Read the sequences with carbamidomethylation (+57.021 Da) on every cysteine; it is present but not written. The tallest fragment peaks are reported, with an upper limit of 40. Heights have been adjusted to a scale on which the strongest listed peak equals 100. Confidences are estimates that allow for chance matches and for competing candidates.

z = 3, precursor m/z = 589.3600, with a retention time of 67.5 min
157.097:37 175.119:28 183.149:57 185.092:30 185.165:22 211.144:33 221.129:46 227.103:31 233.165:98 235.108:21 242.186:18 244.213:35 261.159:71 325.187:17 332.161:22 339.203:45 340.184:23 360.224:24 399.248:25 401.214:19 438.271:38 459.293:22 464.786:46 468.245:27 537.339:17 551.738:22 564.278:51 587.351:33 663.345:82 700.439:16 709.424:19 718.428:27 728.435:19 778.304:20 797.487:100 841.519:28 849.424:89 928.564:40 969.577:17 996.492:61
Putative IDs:
- FLLKPELQPIQVVNK (0.99)
Modified residues: none
Precursor error: +4.5 ppm
Neutral mass: 1765.058 Da
Residues the ladder does not order: F1-L2, L3-E6, V13-K15
Assignments:
- y7, 797.487
- a2, 233.165
- b2, 261.159
- int. LQP, 339.203
- int. PIQV, 438.271
- y5, 587.351
- b7, 841.519
- int. PELQ, 468.245
- y7 2+, 399.248
- y3, 360.224
- int. PEL, 340.184
- y4, 459.293
- b6, 728.435
- b8, 969.577
- int. PIQVV, 537.339
- y6, 700.439

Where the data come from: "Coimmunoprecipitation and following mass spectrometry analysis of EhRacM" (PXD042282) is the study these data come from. Organism(s): Entamoeba histolytica HM-1:IMSS. Recorded for this sample: strain: HM-1:IMSS; material: trophozoites; genotype: HA-EhRacM overexpression; treatment: DSP crosslinking; medium: BIS medium; extract: anti-HA co-immunoprecipitation eluate. Proteins were digested with trypsin. Spectra were acquired on Orbitrap Fusion Lumos.